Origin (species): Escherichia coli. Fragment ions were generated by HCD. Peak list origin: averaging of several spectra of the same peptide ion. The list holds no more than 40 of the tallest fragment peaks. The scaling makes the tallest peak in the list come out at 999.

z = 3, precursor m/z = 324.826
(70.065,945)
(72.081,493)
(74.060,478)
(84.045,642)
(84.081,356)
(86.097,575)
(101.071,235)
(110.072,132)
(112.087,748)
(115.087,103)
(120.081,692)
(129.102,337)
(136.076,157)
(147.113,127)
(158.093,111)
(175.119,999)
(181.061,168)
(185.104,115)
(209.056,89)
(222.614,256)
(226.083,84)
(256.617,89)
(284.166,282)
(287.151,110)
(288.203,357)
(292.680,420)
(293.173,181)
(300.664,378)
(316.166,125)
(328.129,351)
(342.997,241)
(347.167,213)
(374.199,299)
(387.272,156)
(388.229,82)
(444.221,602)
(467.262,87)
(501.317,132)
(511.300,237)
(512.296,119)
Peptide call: E[Glu->pyro-Glu]NFRPGDR
Assignment confidence: 0.99
Other candidates: none close
Modifications: cyclisation to pyroglutamate on E1
Share of listed intensity explained: 50%
Source protein: Transcription termination/antitermination protein NusA (nusA, P0AFF6)
Residues: 171-178
Taxon: Escherichia coli
Order not fixed by the main ion series: E1-N2, G6-D7
Matched peaks: y1 = 175.119; y3 = 347.167; y4 = 444.221; y4^2+ = 222.614; y5^2+ = 300.664; y6^2+ = 374.199; b2 = 226.083; y1-17 = 158.093; b2-17 = 209.056; b4-17^2+ = 256.617; a1 = 84.045; P immonium = 70.065; R-17 immonium = 112.087; F immonium = 120.081